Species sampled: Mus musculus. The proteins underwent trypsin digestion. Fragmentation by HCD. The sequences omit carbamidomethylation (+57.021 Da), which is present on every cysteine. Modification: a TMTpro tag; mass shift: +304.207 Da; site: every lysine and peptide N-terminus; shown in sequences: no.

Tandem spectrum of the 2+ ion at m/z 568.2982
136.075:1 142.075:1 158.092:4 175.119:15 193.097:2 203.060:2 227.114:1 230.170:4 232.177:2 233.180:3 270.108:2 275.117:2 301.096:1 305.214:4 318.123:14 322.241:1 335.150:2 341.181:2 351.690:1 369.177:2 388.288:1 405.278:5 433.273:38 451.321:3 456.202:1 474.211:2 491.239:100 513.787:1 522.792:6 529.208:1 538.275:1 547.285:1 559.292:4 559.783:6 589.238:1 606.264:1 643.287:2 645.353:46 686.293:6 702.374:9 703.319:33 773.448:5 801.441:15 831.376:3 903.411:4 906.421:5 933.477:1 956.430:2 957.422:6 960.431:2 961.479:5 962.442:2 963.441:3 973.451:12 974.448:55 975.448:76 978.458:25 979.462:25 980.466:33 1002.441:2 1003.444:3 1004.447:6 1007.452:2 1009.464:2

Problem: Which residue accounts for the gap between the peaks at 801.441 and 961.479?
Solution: That is a gap of 160.038, so it matches cysteine (C) with carbamidomethylation (residue mass 160.031).

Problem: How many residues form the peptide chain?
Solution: It contains 7 residues.

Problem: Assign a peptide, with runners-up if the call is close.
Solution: QPN(deam)GVCR
Est. probability: 99%

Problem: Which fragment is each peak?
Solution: 158.09 y1-17; 175.12 y1; 270.11 internal PN(deam)G; 305.21 intact tag; 318.12 y2-17; 335.15 y2; 369.18 internal PN(deam)GV; 405.28 a1; 433.27 b1; 474.21 y4-17; 491.24 y4; 529.21 internal PN(deam)GVC; 559.29 p-18^2; 559.78 p-17^2; 589.24 y5-17; 606.26 y5; 645.35 b3; 686.29 y6-17; 702.37 b4; 703.32 y6; 773.45 a5; 801.44 b5; 933.48 a6; 961.48 b6